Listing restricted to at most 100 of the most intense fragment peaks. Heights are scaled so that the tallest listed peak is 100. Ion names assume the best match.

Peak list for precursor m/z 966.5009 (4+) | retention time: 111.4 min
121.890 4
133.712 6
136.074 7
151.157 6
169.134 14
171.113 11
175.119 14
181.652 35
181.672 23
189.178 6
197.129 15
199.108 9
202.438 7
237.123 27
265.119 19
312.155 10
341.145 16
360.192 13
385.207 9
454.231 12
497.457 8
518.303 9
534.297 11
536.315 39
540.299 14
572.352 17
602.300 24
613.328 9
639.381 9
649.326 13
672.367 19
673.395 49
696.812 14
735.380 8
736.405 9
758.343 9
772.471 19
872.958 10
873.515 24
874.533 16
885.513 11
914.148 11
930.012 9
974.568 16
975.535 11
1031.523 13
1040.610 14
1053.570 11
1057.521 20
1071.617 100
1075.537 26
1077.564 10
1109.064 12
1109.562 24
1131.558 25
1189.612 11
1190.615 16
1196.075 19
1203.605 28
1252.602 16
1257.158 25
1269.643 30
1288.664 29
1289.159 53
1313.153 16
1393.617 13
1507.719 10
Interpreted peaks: 175.12 -> y1 +R, 572.35 -> y5, 673.40 -> y6 +T, 772.47 -> y7 +V, 873.52 -> y8 +T, 974.57 -> y9 +T, 1071.62 -> y10 +P, 536.32 -> y10++, 930.01 -> y17++, 1109.06 -> y20++ +PTC[+57.0215], 1190.62 -> y21++ +Y, 1288.66 -> y23++ +PV, 265.12 -> b2 +TY, 534.30 -> b5 +LGV, 649.33 -> b6 +D, 1075.54 -> b10, 360.19 -> b3-H2O, 1057.52 -> b10-H2O, 237.12 -> a2, 169.13 -> internal PV-CO, 171.11 -> internal LG, 197.13 -> internal PV, 199.11 -> internal PT, 312.16 -> internal VDP, 385.21 -> internal LGVD, 136.07 -> immonium Y, 1109.56 -> y20++ iso1, 1289.16 -> y23++ iso1
Proposed sequence: TYLGVDPVTELVPVYPTC[+57.0215]HYLM[+15.9949]GGIPTTVTGQVLR
Assignment confidence: fairly confident, 90%
Modified residues: carbamidomethylation on C18 and oxidation on M22 | Formula: C175H276N42O52S2 | Intensity explained: 53% | Bonds covered: 15 of 34 | From protein: Succinate dehydrogenase flavoprotein subunit (sdhA, O53370) | Taxon: Mycobacterium tuberculosis | Precursor neutral mass: 3861.974 Da

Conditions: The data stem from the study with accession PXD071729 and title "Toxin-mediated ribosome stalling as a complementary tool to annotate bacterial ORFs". Taxonomy: Mycobacterium tuberculosis H37Rv. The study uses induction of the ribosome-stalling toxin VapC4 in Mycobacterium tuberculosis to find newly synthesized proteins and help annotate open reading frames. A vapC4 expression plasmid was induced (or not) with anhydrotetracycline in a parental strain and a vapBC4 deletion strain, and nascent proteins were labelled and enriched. Protease used: trypsin. Data acquired on Orbitrap Eclipse.